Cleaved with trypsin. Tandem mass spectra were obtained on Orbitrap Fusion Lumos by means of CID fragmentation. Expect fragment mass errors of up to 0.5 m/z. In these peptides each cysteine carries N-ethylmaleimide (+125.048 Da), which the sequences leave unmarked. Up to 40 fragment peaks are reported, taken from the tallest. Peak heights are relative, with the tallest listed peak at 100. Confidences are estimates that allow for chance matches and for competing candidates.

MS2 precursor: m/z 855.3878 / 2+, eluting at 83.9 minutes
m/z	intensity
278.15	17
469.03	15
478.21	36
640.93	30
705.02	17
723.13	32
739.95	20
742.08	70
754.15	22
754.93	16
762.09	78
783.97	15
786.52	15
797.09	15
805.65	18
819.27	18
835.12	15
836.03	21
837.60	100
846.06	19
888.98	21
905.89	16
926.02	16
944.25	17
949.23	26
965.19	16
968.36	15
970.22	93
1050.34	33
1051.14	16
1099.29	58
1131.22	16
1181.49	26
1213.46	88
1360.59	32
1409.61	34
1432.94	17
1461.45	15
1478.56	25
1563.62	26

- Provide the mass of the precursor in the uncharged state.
  It is 1708.761 Da, since (m/z − 1.00728) × 2 gives that value.

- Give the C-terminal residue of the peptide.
  K, that is, lysine.

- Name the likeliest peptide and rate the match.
  VSYFNELDTYAEMK
Confidence in the match: firm, 99%

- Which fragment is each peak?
  y2 = 278.15, y4 = 478.21, y5 = 640.93, y6 = 742.08, y8 = 970.22, y9 = 1099.29, y10 = 1213.46, y11 = 1360.59, y12++ = 762.09, y13++ = 805.65, b6 = 739.95, b8 = 968.36, b13 = 1563.62, b6-NH3 = 723.13, b7-H2O = 835.12, a4 = 469.03, prec-H2O++ = 846.06

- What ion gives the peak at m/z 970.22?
  Ion y8 is the peak at m/z 970.22: the last 8 residues (LDTYAEMK), charge 1+.

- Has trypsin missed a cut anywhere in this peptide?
  Missed sites: 0.

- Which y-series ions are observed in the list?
  y2, y4, y5, y6, y8, y9, y10, y11, y12 and y13.

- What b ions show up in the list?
  b6, b8 and b13.